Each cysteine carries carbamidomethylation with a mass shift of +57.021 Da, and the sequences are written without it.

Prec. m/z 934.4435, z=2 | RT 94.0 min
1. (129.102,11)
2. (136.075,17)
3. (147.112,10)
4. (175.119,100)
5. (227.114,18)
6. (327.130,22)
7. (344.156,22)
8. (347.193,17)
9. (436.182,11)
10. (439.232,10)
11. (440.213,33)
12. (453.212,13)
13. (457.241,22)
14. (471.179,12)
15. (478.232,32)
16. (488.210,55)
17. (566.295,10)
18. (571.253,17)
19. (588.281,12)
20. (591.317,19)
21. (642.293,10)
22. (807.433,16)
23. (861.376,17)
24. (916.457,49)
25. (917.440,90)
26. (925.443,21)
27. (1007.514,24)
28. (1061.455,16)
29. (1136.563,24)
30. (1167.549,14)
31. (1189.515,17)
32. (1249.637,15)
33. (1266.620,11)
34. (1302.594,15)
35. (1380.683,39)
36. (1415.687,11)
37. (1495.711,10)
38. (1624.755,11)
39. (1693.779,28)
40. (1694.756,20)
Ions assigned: imm Y 136.075, y1 175.119, b2-NH3 227.114, y3-NH3 436.182, y3 453.212, b4-NH3 471.179, b4 488.210, y4 566.295, y6 807.433, b7 861.376, prec-H2O²⁺ 925.443, y8 1007.514, b9 1061.455, y9 1136.563, b10 1189.515, y10 1249.637, b11 1302.594, y11 1380.683, b12 1415.687, y12 1495.711, y13 1624.755, b14 1693.779
Top hit: SREDMIEAEQIIYDR
Certainty: very strong, 99%
PTMs: none | Precursor error: -3.1 ppm | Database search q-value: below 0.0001 | Protein: Proteasome activator complex subunit 4 (Psme4, Q5SSW2) | Residues: 1298-1312 | Protein's organism: Mus musculus

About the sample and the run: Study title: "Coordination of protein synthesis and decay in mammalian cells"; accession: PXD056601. The sample originates from Mus musculus. Digestion enzyme: trypsin. Fragmentation by HCD; spectra measured on Orbitrap Exploris 480.